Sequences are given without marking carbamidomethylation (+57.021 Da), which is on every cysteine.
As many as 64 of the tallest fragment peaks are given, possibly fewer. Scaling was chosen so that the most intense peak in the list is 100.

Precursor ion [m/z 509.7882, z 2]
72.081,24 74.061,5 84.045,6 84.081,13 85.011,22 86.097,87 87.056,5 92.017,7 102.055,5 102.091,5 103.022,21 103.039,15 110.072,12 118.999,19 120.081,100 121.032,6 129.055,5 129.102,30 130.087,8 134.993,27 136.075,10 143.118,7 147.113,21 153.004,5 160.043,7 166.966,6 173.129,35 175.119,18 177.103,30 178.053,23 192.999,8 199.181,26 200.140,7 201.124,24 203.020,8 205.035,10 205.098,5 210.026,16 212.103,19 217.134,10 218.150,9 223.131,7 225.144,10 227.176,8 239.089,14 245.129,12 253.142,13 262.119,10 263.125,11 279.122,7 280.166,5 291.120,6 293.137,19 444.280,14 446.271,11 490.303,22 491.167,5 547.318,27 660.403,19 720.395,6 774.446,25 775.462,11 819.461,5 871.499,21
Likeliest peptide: FPNLTASIR [secure, 99%]
Elemental formula: C46H75N13O13
Calculated mass: 1017.5607 Da
Precursor mass error: +1.1 ppm
Explained intensity: 34%
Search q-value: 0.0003
Protein match: Glutamate--cysteine ligase (GSH1, P32477)
Protein positions: 197-205
Organism: Saccharomyces cerevisiae
Identified fragments: 74.061 = immonium T, 86.097 = immonium L/I, 87.056 = immonium N, 120.081 = immonium F, 175.119 = y1, 217.134 = a2, 245.129 = b2, 446.271 = y4, 547.318 = y5, 660.403 = y6, 774.446 = y7, 871.499 = y8

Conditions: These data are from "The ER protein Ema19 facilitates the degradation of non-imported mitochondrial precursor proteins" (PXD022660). The study's record names Chlamydomonas reinhardtii and Saccharomyces cerevisiae. Experimental condition: material: cell lysate; medium: full medium with 2% glucose; extract: GFP-Trap co-immunoprecipitation, on-bead tryptic digest. Proteins were cut into peptides with trypsin. Mass spectrometer: Q Exactive HF. Multiply charged fragments may be listed at their singly charged m/z, since the data were charge-deconvoluted.